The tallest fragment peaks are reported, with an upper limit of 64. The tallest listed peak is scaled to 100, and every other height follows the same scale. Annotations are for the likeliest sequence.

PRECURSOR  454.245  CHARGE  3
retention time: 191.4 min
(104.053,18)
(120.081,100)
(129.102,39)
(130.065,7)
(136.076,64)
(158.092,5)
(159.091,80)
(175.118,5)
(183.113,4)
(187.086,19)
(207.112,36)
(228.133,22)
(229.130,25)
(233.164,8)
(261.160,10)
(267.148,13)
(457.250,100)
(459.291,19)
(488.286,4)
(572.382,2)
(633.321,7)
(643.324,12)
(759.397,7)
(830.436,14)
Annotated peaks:
| m/z | ion |
|---|---|
| 104.05 | Imm-M |
| 120.08 | Imm-F |
| 158.09 | y1-NH3+ |
| 159.09 | Imm-W |
| 175.12 | y1+ |
| 228.13 | int. VQ |
| 229.13 | y4++ |
| 233.16 | a2+ |
| 261.16 | b2+ |
| 457.25 | y4+ |
| 488.29 | b4+ |
| 643.32 | y5+ |
Best hit: FLVQVMWPQGR (high)
Modified residues: none; Formula: C64H97N17O14S; Monoisotopic mass: 1359.7122 Da; Share of listed intensity explained: 63%; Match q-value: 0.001; Protein match: Motility protein fimV (fimV, Q88LE1); Location: 110-120; Observed mass: 1359.713 Da; Order not fixed by the main ion series: F1-L2, V3-Q4, V5-M6, P8-G10

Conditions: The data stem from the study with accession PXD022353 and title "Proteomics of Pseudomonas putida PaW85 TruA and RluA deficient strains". The sample is from Pseudomonas putida KT2440. Recorded for this sample: strain: PaW85 (KT2440 isogenic); material: whole cells; genotype: rluA deletion; medium: M9 glucose + casamino acids; time: mid-log phase. Peptides were generated by digestion with trypsin. What were the spectra measured on? LTQ Orbitrap XL.